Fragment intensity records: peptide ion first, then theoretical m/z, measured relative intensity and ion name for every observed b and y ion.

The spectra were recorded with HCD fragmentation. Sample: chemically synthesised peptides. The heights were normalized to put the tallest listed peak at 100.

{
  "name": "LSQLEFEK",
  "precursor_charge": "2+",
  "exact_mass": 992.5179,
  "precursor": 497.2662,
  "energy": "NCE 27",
  "mz_values": [147.113, 201.123, 276.155, 329.182, 397.208, 423.224, 440.724, 442.266, 552.266, 665.350, 793.409, 880.441],
  "intensity_values": [9, 34, 6, 8, 12, 20, 8, 3, 24, 53, 62, 100],
  "annotation": ["y1", "b2", "y2", "b3", "y6++", "y3", "y7++", "b4", "y4", "y5", "y6", "y7"]
}

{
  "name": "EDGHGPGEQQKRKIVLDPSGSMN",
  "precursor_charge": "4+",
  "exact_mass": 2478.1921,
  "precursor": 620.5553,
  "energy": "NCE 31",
  "mz_values": [133.061, 264.101, 439.157, 496.179, 591.652, 629.994, 662.345, 691.355, 710.363, 724.355, 739.373, 745.715, 779.295, 780.898, 783.053, 784.057, 830.432, 886.974, 944.487, 1065.040, 1108.556],
  "intensity_values": [100, 11, 9, 6, 1, 9, 3, 7, 17, 8, 63, 2, 1, 1, 12, 5, 2, 3, 14, 2, 9],
  "annotation": ["y1", "y2", "b4", "b5", "b16+++", "b17+++", "b18+++", "b19+++", "b20+++", "b13++", "b21+++", "y21+++", "b8", "b14++", "b22+++", "y22+++", "b15++", "b16++", "b17++", "b20++", "b21++"]
}

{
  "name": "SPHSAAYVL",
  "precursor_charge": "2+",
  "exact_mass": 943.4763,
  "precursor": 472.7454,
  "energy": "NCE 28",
  "mz_values": [132.102, 231.170, 322.151, 357.664, 407.198, 409.183, 480.220, 551.257, 714.321, 813.389],
  "intensity_values": [50, 15, 4, 5, 2, 3, 5, 31, 100, 32],
  "annotation": ["y1", "y2", "b3", "b7++", "b8++", "b4", "b5", "b6", "b7", "b8"]
}

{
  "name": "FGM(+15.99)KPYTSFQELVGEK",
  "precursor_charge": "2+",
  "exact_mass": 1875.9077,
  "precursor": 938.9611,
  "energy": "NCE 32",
  "mz_values": [147.113, 205.097, 333.177, 352.133, 432.245, 480.228, 545.329, 577.280, 602.279, 666.800, 674.372, 699.351, 723.342, 740.344, 763.398, 802.430, 1036.531, 1075.492, 1137.579, 1300.642, 1332.593, 1397.695, 1445.677, 1544.745],
  "intensity_values": [15, 18, 45, 44, 22, 9, 15, 4, 4, 10, 12, 6, 5, 5, 15, 7, 15, 4, 16, 13, 6, 100, 3, 4],
  "annotation": ["y1", "b2", "y3", "b3", "y4", "b4", "y5", "b5", "b10++", "b11++", "y6", "y12++", "b12++", "b6", "y13++", "y7", "y9", "b9", "y10", "y11", "b11", "y12", "b12", "b13"]
}

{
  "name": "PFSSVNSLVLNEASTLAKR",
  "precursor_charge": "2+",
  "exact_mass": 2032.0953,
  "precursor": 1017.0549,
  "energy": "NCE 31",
  "mz_values": [175.119, 245.128, 332.160, 374.251, 419.193, 518.261, 588.383, 632.304, 675.415, 719.336, 746.452, 832.420, 875.495, 894.994, 931.488, 968.529, 989.537, 1044.572, 1102.621, 1201.690, 1314.774, 1401.806, 1445.727, 1515.849, 1614.917, 1701.949, 1788.981],
  "intensity_values": [37, 26, 30, 11, 15, 19, 7, 7, 7, 11, 30, 11, 19, 11, 7, 11, 59, 4, 100, 67, 30, 37, 4, 59, 15, 11, 15],
  "annotation": ["y1", "b2", "b3", "y3", "b4", "b5", "y5", "b6", "y6", "b7", "y7", "b8", "y8", "y17++", "b9", "y18++", "y9", "b10", "y10", "y11", "y12", "y13", "b14", "y14", "y15", "y16", "y17"]
}

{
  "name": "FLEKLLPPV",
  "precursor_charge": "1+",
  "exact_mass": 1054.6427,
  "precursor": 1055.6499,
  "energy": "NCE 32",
  "mz_values": [215.139, 261.160, 312.192, 390.202, 518.297, 631.381, 744.465, 841.518],
  "intensity_values": [18, 20, 70, 18, 28, 80, 100, 8],
  "annotation": ["y2", "b2", "y3", "b3", "b4", "b5", "b6", "b7"]
}

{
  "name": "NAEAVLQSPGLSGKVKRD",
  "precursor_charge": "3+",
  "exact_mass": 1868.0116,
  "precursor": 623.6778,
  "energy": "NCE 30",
  "mz_values": [134.045, 186.087, 290.146, 315.130, 386.167, 395.233, 418.241, 480.285, 485.235, 517.309, 528.812, 572.328, 598.320, 636.357, 692.899, 702.426, 726.378, 742.433, 777.952, 789.458, 842.473, 877.992, 959.563, 1056.616, 1143.648, 1271.707],
  "intensity_values": [11, 49, 2, 39, 33, 6, 2, 2, 12, 5, 38, 50, 4, 39, 100, 5, 2, 55, 76, 9, 49, 6, 2, 27, 13, 3],
  "annotation": ["y1", "b2", "y2", "b3", "b4", "y7++", "y3", "y9++", "b5", "y4", "y10++", "y11++", "b6", "y12++", "y13++", "y6", "b7", "y14++", "y15++", "y7", "y16++", "y17++", "y9", "y10", "y11", "y12"]
}